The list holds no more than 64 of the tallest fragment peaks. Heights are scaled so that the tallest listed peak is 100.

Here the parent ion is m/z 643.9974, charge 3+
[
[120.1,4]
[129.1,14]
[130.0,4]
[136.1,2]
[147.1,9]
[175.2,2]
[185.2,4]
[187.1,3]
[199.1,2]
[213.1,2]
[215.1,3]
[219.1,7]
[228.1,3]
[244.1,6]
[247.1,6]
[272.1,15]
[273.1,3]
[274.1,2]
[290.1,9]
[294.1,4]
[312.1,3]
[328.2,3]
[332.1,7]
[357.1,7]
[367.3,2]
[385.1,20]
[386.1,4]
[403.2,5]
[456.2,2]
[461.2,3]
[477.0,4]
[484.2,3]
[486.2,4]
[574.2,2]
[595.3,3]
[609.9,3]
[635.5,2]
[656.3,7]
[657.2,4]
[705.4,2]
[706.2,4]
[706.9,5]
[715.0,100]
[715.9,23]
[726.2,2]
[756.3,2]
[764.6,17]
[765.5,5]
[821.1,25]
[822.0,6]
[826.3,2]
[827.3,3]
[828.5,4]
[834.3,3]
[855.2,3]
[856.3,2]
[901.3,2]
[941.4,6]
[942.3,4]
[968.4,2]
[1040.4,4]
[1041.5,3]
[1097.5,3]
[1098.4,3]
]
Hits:
* EC[+57.0215]LVPIRLDMELEGQK 99%
Elemental formula: C82H140N22O27S2 | Error: +0.2 ppm | Backbone bonds with an ion: 10 of 15 | From protein: GH08712p (Snr1, Q24090) | Position in protein: 168-183 | Taxon: Drosophila melanogaster | Order taken from the database: E1-C2, P5-I6, R7-D9, M10-E11
Annotated peaks: 129.1 is y1-H2O; 147.1 is y1; 272.1 is b2-H2O; 290.1 is b2; 332.1 is y3; 385.1 is b3-H2O; 386.1 is b3-H2O 13C; 403.2 is b3; 461.2 is y4; 484.2 is b4-H2O; 574.2 is y5; 609.9 is y10^2; 715.0 is y12^2; 764.6 is y13^2; 821.1 is y14^2; 828.5 is b14^2; 834.3 is y7

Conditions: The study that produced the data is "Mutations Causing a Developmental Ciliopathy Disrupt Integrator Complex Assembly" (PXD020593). Organisms in this study: Drosophila melanogaster and Homo sapiens. Sample conditions: strain: S2. Proteins were cut into peptides with trypsin. For these measurements the instrument was Orbitrap Fusion. Low-resolution MS/MS; allow 0.5 m/z on fragment masses.